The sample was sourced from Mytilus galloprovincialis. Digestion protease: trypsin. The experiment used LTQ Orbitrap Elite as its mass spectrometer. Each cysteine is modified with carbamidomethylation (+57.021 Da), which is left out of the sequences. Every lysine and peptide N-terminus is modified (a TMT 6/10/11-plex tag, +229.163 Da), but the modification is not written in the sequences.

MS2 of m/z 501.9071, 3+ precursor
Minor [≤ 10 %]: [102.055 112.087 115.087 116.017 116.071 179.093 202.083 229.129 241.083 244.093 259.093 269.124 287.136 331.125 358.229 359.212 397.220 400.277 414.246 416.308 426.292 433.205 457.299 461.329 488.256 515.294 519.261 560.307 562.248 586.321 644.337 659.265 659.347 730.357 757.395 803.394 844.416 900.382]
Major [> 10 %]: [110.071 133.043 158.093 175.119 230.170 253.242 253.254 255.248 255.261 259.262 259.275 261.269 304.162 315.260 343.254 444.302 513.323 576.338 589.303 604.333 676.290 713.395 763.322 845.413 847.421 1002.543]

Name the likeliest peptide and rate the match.
ITCHSNEEER, 99%

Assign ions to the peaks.
175.119 is y1 +R, 304.162 is y2 +E, 433.205 is y3 +E, 562.248 is y4 +E, 676.290 is y5 +N, 763.322 is y6 +S, 900.382 is y7 +H, 343.254 is b1 +I, 444.302 is b2 +T, 604.333 is b3 +C, 158.093 is y1-NH3, 287.136 is y2-NH3, 659.265 is y5-NH3, 426.292 is b2-H2O, 586.321 is b3-H2O, 315.260 is a1, 416.308 is a2, 576.338 is a3, 202.083 is int SN, 241.083 is int EE-H2O, 244.093 is int NE, 259.093 is int EE, 331.125 is int SNE, 102.055 is E immonium, 110.071 is H immonium, 112.087 is R-NH3 immonium, 133.043 is C(cam) immonium, 230.170 is tag ion

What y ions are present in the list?
y1, y2, y3, y4, y5, y6 and y7.

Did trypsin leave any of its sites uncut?
No.

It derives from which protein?
non-specific serine/threonine protein kinase (MGAL_10B068916, A0A8B6GF66), residues 57 to 66 (shared; other genes: 1).

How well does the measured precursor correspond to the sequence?
The m/z calculates to 501.9068, so the error is +0.5 ppm.